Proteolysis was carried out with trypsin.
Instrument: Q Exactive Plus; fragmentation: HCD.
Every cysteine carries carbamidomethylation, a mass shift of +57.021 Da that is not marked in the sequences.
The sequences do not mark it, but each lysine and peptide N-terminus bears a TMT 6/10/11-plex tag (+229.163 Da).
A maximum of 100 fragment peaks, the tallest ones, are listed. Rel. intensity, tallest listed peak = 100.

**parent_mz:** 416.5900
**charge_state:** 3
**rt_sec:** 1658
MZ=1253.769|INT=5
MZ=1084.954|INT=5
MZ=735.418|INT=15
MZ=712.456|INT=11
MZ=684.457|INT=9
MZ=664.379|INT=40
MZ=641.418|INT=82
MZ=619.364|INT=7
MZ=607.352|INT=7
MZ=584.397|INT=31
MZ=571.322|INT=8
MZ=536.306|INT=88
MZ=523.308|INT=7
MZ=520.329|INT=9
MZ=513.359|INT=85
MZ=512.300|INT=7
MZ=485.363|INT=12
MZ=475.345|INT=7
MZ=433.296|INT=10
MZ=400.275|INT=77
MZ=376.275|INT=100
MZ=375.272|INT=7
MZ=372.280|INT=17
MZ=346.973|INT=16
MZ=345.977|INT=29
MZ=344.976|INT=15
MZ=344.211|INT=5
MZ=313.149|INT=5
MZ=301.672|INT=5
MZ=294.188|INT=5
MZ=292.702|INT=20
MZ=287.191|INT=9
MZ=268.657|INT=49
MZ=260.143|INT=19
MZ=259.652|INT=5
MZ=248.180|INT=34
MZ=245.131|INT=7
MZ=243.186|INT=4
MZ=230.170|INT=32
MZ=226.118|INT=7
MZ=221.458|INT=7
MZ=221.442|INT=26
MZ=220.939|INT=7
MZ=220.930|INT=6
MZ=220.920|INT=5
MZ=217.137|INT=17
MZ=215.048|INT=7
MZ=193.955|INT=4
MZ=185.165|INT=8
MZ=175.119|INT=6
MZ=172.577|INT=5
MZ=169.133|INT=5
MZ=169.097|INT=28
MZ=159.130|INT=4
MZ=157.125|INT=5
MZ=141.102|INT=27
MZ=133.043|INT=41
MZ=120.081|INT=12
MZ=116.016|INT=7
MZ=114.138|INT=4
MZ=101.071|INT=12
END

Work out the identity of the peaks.
376.275 y_1 | 536.306 y_2 | 268.657 y_2(2+) | 287.191 b_1 | 400.275 b_2 | 513.359 b_3 | 584.397 b_4 | 641.418 b_5 | 712.456 b_6 | 260.143 y_2-NH3(2+) | 372.280 a_2 | 485.363 a_3 | 684.457 a_6 | 133.043 immonium C(cam) | 230.170 tag ion

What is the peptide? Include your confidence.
{"GLIAGACK": "99%"}

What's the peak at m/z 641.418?
The identity of the m/z 641.418 peak is b_5: the first 5 residues (GLIAG), charge 1+.